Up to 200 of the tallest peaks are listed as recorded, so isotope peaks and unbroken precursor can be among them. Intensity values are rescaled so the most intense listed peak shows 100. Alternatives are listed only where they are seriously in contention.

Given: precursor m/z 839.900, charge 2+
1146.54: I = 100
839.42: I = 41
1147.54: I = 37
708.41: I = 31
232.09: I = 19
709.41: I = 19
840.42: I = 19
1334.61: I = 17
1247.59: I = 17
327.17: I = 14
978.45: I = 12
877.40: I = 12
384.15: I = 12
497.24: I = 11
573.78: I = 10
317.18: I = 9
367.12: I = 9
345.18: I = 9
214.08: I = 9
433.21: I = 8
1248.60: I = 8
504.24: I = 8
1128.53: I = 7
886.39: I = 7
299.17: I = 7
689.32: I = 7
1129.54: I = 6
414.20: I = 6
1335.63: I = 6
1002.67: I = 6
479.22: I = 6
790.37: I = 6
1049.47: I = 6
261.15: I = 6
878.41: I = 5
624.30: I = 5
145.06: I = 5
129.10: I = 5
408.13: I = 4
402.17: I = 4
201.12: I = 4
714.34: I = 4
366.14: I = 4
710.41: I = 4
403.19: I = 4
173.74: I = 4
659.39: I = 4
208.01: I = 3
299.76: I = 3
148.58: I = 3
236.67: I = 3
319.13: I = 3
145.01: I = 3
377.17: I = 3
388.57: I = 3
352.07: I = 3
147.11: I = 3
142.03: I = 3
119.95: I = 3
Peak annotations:
147.11 y1
261.15 y2
433.21 y4
504.24 y5
689.32 y7
790.37 y8
877.40 y9
978.45 y10
1146.54 y12
573.78 y12(2+)
1247.59 y13
624.30 y13(2+)
1334.61 y14
145.06 b2
232.09 b3
345.18 b4
129.10 y1-18
1128.53 y12-18
214.08 b3-18
327.17 b4-18
414.20 b5-18
317.18 a4
201.12 SL internal
878.41 y9 M+1
1129.54 y12-18 M+1
1147.54 y12 M+1
1248.60 y13 M+1
ID: SGSLSTPATSTGQAGDNK (99%)
Molecular formula: C66H111N21O30 | Share of listed intensity explained: 59% | Bonds covered: 13 of 17 | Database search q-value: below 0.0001 | Stretches of unproven order: S1-G2, P7-A8, G12-Q13, G15-D16

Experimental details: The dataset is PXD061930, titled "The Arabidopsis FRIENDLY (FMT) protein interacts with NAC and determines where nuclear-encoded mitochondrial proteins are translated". The sample is from Arabidopsis thaliana. Experimental condition: material: seedlings; time: 8 days growth, 6 h biotin labelling; medium: liquid medium; extract: streptavidin-purified biotinylated proteins, on-bead trypsin digest. The proteins were cleaved with trypsin. For these measurements the instrument was Q Exactive Plus.